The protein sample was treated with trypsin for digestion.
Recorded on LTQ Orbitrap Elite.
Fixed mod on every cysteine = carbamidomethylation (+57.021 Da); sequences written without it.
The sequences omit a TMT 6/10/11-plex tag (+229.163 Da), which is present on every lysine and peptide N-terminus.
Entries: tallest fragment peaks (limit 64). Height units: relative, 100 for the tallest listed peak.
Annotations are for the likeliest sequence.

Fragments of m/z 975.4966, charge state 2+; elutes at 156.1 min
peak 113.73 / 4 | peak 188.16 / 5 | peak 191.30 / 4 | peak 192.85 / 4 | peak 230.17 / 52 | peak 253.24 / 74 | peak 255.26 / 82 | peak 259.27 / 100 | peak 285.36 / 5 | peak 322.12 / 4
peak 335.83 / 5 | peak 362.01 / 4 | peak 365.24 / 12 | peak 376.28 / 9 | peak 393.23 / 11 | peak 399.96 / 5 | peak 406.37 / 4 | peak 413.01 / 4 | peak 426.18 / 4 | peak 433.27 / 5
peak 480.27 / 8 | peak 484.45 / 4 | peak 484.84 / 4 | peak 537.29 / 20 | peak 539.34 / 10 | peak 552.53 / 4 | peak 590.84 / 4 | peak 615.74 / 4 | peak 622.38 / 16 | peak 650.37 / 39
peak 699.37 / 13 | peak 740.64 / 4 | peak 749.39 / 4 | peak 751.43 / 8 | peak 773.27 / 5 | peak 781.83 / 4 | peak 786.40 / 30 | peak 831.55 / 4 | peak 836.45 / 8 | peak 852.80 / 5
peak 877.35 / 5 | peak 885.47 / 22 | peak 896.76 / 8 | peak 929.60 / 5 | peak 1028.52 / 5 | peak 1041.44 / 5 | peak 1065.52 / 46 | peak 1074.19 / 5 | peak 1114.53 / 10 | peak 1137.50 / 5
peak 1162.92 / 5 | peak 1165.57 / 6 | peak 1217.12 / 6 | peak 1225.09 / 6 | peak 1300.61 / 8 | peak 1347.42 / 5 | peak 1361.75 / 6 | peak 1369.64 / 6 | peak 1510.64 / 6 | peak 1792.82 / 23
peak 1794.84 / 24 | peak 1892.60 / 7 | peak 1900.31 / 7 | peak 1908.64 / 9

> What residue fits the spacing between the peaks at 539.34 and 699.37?
Gap: 160.03 | Match: cysteine (C) with carbamidomethylation | Residue mass: 160.03

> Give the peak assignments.
376.28 = y1, 539.34 = y2, 699.37 = y3, 786.40 = y4, 885.47 = y5, 1114.53 = y7, 1300.61 = y8, 393.23 = b1, 480.27 = b2, 537.29 = b3, 650.37 = b4, 836.45 = b5, 1065.52 = b7, 365.24 = a1, 622.38 = a4, 230.17 = tag ion

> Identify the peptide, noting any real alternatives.
YSGLWNDVSCYK, 99%

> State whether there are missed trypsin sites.
No missed sites.

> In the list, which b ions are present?
b1, b2, b3, b4, b5 and b7.

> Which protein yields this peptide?
C-type lectin superfamily 17 member A (MGAL_10B059487, A0A8B6EA68), residues 124 to 135.

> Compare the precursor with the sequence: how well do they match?
Referenced to the computed m/z of 975.4952, the error is +1.4 ppm.